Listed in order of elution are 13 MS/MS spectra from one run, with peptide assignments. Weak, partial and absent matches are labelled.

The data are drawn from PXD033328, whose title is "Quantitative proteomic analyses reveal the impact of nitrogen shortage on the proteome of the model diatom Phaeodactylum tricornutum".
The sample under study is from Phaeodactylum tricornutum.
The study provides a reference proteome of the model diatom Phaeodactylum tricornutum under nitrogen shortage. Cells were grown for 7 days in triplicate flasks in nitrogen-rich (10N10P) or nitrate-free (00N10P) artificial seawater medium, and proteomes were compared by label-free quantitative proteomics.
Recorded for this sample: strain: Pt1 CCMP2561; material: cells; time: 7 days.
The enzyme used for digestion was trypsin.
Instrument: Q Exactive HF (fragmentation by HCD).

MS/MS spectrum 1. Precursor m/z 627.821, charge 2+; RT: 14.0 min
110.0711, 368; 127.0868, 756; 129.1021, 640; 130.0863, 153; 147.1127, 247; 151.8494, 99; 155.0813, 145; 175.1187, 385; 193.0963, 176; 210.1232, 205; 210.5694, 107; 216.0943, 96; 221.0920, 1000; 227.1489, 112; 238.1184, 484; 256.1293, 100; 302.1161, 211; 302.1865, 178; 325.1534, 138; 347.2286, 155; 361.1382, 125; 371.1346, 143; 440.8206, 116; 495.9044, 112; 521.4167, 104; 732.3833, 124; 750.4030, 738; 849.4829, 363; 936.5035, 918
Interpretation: none found

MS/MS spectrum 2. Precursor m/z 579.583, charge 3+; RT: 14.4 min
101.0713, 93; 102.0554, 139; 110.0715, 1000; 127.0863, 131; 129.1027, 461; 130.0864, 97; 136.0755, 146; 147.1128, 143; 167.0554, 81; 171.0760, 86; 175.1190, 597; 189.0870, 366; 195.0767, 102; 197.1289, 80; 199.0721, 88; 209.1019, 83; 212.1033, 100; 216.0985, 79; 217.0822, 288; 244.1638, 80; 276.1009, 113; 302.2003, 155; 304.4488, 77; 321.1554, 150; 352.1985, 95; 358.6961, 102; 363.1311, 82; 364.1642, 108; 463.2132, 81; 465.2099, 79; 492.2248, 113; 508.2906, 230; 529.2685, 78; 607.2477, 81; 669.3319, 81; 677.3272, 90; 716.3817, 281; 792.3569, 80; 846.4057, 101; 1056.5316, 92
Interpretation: TLHPYGM[Oxidation]AGGEDGAC[Carbamidomethyl]GK, 90%
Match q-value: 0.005
From protein: 5-oxoprolinase (PTTT1_LOCUS31126, A0A8J9SC64)
Position in protein: 1199-1215
Taxon: Phaeodactylum tricornutum
Assigned peaks:
| m/z | ion |
|---|---|
| 110.0715 | H immonium |
| 129.1027 | y1-H2O+ |
| 136.0755 | Y immonium |
| 147.1128 | y1+ |
| 102.0554 | E immonium |
| 276.1009 | internal GM[Oxidation]A |
| 492.2248 | y5+ |
| 364.1642 | y3+ |
| 130.0864 | y1-NH3+ |
| 352.1985 | b3+ |
| 607.2477 | y6+ |
| 669.3319 | b6+ |
| 197.1289 | b2-H2O+ |

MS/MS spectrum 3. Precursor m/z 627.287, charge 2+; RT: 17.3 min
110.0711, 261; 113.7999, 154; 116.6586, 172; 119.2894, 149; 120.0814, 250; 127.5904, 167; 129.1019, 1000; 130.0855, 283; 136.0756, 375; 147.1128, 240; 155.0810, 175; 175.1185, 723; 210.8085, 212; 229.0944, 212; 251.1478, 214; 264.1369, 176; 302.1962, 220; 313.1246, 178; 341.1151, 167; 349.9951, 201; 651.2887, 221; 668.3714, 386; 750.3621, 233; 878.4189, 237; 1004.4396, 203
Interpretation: NNFQVTC[Carbamidomethyl]SQR, 90%
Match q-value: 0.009
From protein: Uncharacterized protein (PTTT1_LOCUS10955, A0A8J9X4E1)
Position in protein: 383-392
Taxon: Phaeodactylum tricornutum
Assigned peaks:
| m/z | ion |
|---|---|
| 175.1185 | y1+ |
| 120.0814 | F immonium |
| 878.4189 | y7+ |
| 750.3621 | y6+ |
| 651.2887 | y5+ |
| 229.0944 | b2+ |

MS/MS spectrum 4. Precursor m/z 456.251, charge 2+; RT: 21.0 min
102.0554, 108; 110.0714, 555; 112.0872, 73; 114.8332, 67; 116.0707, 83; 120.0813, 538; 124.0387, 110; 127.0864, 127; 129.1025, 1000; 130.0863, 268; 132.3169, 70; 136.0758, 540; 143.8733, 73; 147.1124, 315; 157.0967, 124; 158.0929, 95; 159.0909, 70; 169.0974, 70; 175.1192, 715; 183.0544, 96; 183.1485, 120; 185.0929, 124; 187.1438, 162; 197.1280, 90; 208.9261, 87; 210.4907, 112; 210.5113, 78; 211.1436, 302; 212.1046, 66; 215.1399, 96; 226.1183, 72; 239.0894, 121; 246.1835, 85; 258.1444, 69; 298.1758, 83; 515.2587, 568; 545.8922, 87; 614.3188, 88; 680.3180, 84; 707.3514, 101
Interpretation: SPLVPGADR, 60%
Assigned peaks:
| m/z | ion |
|---|---|
| 175.1192 | y1+ |
| 515.2587 | y5+ |
| 157.0967 | a2+ |
| 185.0929 | b2+ |
| 158.0929 | y1-NH3+ |
| 614.3188 | y6+ |
| 298.1758 | b3+ |
| 112.0872 | R-NH3 immonium |
| 226.1183 | internal PGA |

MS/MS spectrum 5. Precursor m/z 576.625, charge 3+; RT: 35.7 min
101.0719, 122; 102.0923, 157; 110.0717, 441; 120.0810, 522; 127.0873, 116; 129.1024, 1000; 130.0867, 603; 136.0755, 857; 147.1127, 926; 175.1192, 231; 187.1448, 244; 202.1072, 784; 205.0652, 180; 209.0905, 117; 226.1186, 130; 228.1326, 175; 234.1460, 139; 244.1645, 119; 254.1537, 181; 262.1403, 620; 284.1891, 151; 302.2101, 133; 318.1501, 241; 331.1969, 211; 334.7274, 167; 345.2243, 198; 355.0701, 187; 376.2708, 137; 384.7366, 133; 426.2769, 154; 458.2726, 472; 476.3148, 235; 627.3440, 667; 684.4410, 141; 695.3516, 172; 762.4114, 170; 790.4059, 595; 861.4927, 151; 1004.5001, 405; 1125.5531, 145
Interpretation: M[Oxidation]GLATIEGQTHELPSK, 70%
Assigned peaks:
| m/z | ion |
|---|---|
| 129.1024 | y1-H2O+ |
| 147.1127 | y1+ |
| 130.0867 | y1-NH3+ |
| 110.0717 | H immonium |
| 318.1501 | b3+ |
| 331.1969 | y3+ |
| 205.0652 | b2+ |
| 762.4114 | y14++ |
| 426.2769 | y4-H2O+ |
| 1125.5531 | y10+ |
| 234.1460 | y2+ |
| 101.0719 | Q immonium |

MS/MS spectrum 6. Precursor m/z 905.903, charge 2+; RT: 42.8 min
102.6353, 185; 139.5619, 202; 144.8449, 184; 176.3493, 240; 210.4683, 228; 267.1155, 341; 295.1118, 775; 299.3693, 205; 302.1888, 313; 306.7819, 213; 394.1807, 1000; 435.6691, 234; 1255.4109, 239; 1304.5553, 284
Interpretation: M[Oxidation]FVISSGQC[Carbamidomethyl]YSDSVSK, 60%
Assigned peaks:
| m/z | ion |
|---|---|
| 394.1807 | b3+ |
| 295.1118 | b2+ |
| 267.1155 | a2+ |
| 1304.5553 | y12+ |

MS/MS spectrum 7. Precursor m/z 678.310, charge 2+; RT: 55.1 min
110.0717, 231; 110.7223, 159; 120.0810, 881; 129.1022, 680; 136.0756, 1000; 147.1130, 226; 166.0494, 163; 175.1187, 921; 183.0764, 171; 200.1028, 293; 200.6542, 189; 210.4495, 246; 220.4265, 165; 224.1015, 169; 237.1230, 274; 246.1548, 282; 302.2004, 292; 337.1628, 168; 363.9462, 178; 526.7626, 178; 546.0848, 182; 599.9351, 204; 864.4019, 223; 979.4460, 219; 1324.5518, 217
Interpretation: unknown

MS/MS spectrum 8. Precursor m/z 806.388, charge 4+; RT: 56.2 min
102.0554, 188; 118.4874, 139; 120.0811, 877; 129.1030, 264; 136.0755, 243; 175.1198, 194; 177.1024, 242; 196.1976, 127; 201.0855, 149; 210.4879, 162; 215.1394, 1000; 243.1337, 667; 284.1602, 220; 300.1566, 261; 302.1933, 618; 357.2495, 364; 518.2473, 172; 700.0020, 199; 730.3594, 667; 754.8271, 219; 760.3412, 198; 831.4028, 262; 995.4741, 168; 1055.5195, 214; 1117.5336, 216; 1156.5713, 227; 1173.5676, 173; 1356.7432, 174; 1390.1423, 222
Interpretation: LEGFSESQLNVDRPDQGPPTSHTGSWGAPR, 60%
Assigned peaks:
| m/z | ion |
|---|---|
| 215.1394 | a2+ |
| 120.0811 | F immonium |
| 243.1337 | b2+ |
| 730.3594 | y7+ |
| 831.4028 | y8+ |
| 300.1566 | b3+ |
| 1156.5713 | y11+ |
| 1055.5195 | y10+ |
| 175.1198 | y1+ |
| 102.0554 | E immonium |

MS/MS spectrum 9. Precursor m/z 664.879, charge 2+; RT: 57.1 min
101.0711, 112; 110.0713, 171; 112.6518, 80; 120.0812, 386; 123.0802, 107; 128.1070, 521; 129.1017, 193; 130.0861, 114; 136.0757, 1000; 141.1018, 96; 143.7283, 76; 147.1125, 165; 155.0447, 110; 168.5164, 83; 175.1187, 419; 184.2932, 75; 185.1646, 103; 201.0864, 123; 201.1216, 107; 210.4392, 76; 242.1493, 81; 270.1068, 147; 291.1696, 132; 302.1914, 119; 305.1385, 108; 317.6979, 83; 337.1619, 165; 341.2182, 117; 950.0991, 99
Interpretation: unidentified

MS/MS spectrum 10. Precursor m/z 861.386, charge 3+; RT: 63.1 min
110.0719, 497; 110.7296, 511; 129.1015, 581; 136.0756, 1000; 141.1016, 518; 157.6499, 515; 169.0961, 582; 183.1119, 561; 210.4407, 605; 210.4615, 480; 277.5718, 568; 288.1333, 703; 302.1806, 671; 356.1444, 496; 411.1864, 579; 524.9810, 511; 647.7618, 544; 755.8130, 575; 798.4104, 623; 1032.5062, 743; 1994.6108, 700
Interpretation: no reliable match

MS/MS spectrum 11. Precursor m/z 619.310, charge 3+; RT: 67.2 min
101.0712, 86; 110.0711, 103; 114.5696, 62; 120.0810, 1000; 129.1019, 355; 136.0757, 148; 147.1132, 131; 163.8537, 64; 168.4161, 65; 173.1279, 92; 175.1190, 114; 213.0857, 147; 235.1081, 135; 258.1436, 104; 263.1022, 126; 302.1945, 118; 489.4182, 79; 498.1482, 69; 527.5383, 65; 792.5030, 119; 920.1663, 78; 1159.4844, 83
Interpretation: unidentified

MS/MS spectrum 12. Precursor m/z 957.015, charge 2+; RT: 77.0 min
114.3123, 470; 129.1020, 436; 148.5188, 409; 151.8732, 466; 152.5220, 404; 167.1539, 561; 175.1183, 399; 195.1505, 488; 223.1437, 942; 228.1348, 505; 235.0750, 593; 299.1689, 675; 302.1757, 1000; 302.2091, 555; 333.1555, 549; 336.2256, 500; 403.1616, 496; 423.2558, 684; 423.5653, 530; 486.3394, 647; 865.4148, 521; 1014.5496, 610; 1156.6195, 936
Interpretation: unknown

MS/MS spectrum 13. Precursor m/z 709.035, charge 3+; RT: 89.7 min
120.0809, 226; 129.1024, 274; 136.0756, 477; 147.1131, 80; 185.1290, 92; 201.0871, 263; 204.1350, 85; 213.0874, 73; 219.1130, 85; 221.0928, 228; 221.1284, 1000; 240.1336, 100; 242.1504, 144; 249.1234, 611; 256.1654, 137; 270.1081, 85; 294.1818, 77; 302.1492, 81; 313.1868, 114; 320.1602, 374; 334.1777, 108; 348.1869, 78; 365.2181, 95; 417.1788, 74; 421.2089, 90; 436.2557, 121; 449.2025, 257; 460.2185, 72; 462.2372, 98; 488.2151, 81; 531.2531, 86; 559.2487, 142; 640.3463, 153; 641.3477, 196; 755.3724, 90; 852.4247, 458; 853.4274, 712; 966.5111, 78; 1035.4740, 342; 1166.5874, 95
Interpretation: no confident match